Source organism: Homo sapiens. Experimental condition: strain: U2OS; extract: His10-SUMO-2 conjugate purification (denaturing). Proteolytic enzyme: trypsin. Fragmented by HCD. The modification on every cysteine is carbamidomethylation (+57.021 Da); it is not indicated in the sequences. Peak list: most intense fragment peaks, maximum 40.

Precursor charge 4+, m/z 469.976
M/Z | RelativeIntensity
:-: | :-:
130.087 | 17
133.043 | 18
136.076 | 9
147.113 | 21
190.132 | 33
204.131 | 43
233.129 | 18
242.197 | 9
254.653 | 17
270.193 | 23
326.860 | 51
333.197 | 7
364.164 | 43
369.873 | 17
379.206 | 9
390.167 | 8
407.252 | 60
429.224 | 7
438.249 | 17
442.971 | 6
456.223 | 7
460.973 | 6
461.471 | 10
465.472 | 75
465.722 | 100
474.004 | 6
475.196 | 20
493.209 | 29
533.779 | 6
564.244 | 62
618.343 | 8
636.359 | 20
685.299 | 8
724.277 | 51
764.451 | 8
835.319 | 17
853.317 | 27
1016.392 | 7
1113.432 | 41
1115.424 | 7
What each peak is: 465.722 precursor-NH3^4, 465.472 precursor-H2O^4, 564.244 y(5), 407.252 b(3), 724.277 y(6), 364.164 y(3), 204.131 y(2), 1113.432 y(9), 493.209 y(4), 853.317 y(7), 270.193 b(2), 147.113 y(1), 636.359 b(6), 475.196 y(4)-H2O, 133.043 imm(C(cam)), 254.653 b(4)^2, 130.087 y(1)-NH3, 835.319 y(7)-H2O, 136.076 imm(Y), 242.197 a(2), 618.343 b(6)-H2O, 390.167 int(PYE), 764.451 b(7), 685.299 y(12)^2, 1016.392 y(8)
Putative peptide: RIHTGAKPYECAECGK
Confidence: 0.99
Backbone bonds with an ion: 13 of 15 | Taxon: Homo sapiens | Measured neutral mass: 1875.875 Da